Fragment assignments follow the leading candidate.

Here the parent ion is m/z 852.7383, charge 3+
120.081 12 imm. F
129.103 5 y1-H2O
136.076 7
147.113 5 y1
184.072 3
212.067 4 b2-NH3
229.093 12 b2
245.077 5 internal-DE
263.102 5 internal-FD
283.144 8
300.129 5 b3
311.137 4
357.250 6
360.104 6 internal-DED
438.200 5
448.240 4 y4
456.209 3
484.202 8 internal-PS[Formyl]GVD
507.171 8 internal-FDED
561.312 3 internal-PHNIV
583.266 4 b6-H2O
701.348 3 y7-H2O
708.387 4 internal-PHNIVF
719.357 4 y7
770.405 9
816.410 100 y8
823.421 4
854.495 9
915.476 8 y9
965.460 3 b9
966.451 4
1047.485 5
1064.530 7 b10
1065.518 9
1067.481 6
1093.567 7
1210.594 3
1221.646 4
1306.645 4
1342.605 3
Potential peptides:
  NNAGFPHNIVFDEDAVPS[Formyl]GVDVSK, 0.35

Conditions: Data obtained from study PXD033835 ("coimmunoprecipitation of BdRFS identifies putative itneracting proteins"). The sample under study is from Brachypodium distachyon. The study looks for proteins that interact with the Brachypodium distachyon Regulator of Stress and Flowering protein (BdRFS) in healthy leaf tissue. An N-terminally His-SUMO-tagged BdRFS, truncated by its first 45 residues to make it soluble, was used as bait for co-immunoprecipitation, and the eluted proteins were identified by LC-MS/MS. Experimental condition: material: leaf; health: healthy; extract: co-immunoprecipitation eluate, in-gel trypsin digest. The proteins were cleaved with trypsin. The instrument in this experiment was Q Exactive HF. Fragments with a clear isotope pattern were recalculated as singly charged ions.